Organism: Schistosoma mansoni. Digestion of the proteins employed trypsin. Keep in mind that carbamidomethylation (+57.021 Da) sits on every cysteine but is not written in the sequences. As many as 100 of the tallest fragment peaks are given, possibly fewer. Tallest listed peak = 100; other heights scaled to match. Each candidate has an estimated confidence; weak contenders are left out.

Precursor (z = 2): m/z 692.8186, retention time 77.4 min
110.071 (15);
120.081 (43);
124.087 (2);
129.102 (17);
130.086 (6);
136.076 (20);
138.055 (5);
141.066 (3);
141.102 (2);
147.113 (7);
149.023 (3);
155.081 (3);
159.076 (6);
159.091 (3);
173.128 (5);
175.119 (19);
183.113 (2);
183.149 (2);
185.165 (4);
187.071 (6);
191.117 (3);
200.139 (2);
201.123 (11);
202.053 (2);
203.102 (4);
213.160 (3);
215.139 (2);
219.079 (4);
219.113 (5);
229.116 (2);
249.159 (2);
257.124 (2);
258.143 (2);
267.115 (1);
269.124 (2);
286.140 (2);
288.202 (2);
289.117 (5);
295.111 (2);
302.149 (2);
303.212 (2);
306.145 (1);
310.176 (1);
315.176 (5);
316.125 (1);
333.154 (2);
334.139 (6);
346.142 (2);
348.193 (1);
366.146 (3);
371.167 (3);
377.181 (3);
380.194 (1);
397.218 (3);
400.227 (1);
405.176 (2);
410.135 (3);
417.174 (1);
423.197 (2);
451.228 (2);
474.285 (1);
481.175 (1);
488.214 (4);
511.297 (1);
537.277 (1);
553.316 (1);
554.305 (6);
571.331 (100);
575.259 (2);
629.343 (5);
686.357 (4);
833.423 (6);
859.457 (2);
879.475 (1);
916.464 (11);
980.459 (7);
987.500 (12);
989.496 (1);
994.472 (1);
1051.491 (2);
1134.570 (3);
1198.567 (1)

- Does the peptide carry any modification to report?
  Yes. Present: deamidation on N1 and oxidation on M5.

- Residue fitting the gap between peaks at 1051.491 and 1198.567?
  The difference is 147.076, which corresponds to phenylalanine (F), residue mass 147.068.

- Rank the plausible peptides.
  N[+0.9840]AFAM[+15.9949]FDPGNKR - 0.98

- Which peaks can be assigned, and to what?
  571.33: y5, 120.08: imm F, 175.12: y1, 987.50: y9-CH4SO, 916.46: y8-CH4SO, 980.46: y8, 833.42: y7, 554.31: y5-NH3, 159.08: a2, 187.07: b2, 334.14: b3, 219.11: internal AF, 686.36: y6, 219.08: internal AM[+15.9949], 488.21: b5-CH4SO, 191.12: internal AF-CO, 1134.57: y10-CH4SO, 366.15: internal FAM[+15.9949], 155.08: internal PG, 377.18: a4, 397.22: internal PGNK, 410.14: internal M[+15.9949]FD, 295.11: internal M[+15.9949]F, 405.18: b4, 1051.49: y9, 269.12: internal PGN, 303.21: y2, 267.12: internal M[+15.9949]F-CO, 316.13: b3-H2O, 481.18: internal AM[+15.9949]FD, 306.15: a3, 417.17: internal FDPG, 1198.57: y10, 400.23: y3-NH3

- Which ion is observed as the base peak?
  The peak at m/z 571.331 is assigned to y5, which represents the last 5 residues (PGNKR), charge 1+.